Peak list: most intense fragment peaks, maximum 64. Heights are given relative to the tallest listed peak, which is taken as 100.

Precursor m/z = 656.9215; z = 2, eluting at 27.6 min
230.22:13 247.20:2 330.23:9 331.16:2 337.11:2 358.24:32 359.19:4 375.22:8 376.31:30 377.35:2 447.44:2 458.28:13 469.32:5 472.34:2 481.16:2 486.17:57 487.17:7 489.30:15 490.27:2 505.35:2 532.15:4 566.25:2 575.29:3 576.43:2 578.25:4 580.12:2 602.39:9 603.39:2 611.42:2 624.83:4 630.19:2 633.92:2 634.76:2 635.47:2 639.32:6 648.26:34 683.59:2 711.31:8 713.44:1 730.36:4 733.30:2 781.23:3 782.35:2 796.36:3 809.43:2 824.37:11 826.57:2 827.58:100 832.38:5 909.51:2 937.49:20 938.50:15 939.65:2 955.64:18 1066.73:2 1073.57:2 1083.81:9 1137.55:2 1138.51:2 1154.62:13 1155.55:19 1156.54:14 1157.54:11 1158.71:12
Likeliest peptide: (tmt)-QQPQLLK(tmt)
Reliability: high
Also possible: -
Molecular formula: C54[13C]8H107N13[15N]2O15
Calculated mass: 1311.8280 Da
Mass error: +0.3 ppm
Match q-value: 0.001
Protein: Tyrosine-protein phosphatase non-receptor type 13 (PTPN13, Q12923)
Residues: 2479-2485
Neutral mass: 1311.828 Da
Fragment matches:
330.23,a1
358.24,b1
376.31,y1
377.35,y1 iso1
458.28,a2
469.32,b2-NH3
486.17,b2
487.17,b2 iso1
489.30,y2
490.27,y2 iso1
602.39,y3
603.39,y3 iso1
648.26,precursor-H2O(2+)
711.31,b4
730.36,y4
796.36,a5
824.37,b5
827.58,y5
937.49,b6
938.50,b6 iso1
955.64,y6

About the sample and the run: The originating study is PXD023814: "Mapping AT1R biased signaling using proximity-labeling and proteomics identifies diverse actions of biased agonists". Sample: Homo sapiens. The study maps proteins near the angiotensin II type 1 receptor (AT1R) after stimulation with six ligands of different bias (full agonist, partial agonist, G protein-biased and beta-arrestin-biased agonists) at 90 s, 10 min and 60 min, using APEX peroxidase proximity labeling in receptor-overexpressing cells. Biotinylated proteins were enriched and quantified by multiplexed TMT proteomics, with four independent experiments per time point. Experimental condition: material: cells (streptavidin-enriched proximity-labeled proteins); genotype: doxycycline-inducible AT1R-APEX overexpression; extract: biotin-streptavidin enrichment; method: TMT multiplexed labeling, Orbitrap. Digestion of the proteins employed trypsin. The peptide ions were fragmented by CID. MS2 resolution: low (0.5 m/z tolerance).